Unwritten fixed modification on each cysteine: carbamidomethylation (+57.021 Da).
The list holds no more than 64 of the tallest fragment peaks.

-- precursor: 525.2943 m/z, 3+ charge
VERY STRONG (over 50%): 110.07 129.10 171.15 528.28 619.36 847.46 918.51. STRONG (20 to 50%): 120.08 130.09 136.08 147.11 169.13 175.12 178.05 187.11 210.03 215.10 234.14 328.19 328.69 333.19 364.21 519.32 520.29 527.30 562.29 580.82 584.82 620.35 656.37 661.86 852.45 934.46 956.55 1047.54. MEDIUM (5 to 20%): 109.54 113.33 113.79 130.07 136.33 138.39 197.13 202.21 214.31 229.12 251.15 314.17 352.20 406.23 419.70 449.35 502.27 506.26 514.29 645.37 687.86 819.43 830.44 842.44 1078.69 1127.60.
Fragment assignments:
147.11	y1 +K
234.14	y2 +S
406.23	y4 +AT
519.32	y5 +L
656.37	y6 +H
328.69	y6^2
364.21	y7^2 +A
842.44	y8 +D
520.29	b4
619.36	b5 +V
847.46	b7 +LD
918.51	b8 +A
528.28	b9^2 +H
584.82	b10^2 +L
620.35	b11^2 +A
129.10	y1-H2O
130.09	y1-NH3
251.15	y5-H2O^2
502.27	b4-H2O
830.44	b7-NH3
661.86	b12-H2O^2
187.11	int(SV)
229.12	int(LD)
328.19	int(VLD)
110.07	imm H
136.08	imm Y
Top candidate: RLYSVLDAHLATSK (confidence 99%)
Calculated monoisotopic mass: 1572.8624 Da | Backbone bonds with an ion: 10 of 13 | Protein: Glutathione S-transferase (ASPBRDRAFT_38559, A0A1L9UWS4) | Measured neutral mass: 1572.861 Da | Order taken from the database: R1-S4

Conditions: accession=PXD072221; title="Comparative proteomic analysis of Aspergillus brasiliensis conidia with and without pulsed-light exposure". The specimen is from Aspergillus brasiliensis CBS 101740. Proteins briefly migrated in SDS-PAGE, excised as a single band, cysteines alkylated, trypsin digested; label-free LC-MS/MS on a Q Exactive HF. Recorded for this sample: strain: CBS 101740; material: conidia; treatment: pulsed light; dose: 1.24 J/cm2. Digest: trypsin. Data acquired on Q Exactive HF.